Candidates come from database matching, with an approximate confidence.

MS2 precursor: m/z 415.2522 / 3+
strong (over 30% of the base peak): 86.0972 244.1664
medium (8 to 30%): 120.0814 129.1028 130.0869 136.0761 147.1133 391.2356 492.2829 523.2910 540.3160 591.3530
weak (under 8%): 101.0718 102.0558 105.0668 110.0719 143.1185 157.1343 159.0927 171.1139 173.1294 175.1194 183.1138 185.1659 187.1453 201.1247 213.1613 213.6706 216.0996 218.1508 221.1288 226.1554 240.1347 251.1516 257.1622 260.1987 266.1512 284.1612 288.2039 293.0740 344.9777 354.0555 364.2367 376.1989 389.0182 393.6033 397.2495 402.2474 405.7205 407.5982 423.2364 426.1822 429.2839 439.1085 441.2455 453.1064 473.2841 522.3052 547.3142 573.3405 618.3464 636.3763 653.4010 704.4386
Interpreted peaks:
147.1133	y1 +K
244.1664	y2 +P
391.2356	y3 +F
492.2829	y4 +T
591.3530	y5 +V
704.4386	y6 +L
257.1622	b2 +KQ
441.2455	b4 +PS
221.1288	b4 2+
540.3160	b5 +V
653.4010	b6 +L
129.1028	y1-H2O
130.0869	y1-NH3
226.1554	y2-H2O
573.3405	y5-H2O
240.1347	b2-NH3
423.2364	b4-H2O
522.3052	b5-H2O
523.2910	b5-NH3
636.3763	b6-NH3
173.1294	internal VT-CO
183.1138	internal VT-H2O
185.1659	internal VL-CO
201.1247	internal VT
213.1613	internal VL
266.1512	internal PSV-H2O
284.1612	internal PSV
397.2495	internal PSVL
86.0972	immonium L/I
101.0718	immonium Q
120.0814	immonium F
Candidates, best first:
1) KQPSVLVTFPK: almost certain
Monoisotopic mass: 1242.7336 Da
Precursor mass error: +0.9 ppm
Cleavages seen: 8 of 10
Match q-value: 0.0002
Species: Homo sapiens
Order not shown by the fragments: K1-Q2, P3-S4

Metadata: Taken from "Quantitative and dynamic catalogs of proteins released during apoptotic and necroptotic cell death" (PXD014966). Organism(s): Homo sapiens. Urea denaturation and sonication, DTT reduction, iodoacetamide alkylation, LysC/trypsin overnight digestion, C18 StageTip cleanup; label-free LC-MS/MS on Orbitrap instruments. Peptides were produced with trypsin as the protease. Spectra were acquired by HCD fragmentation.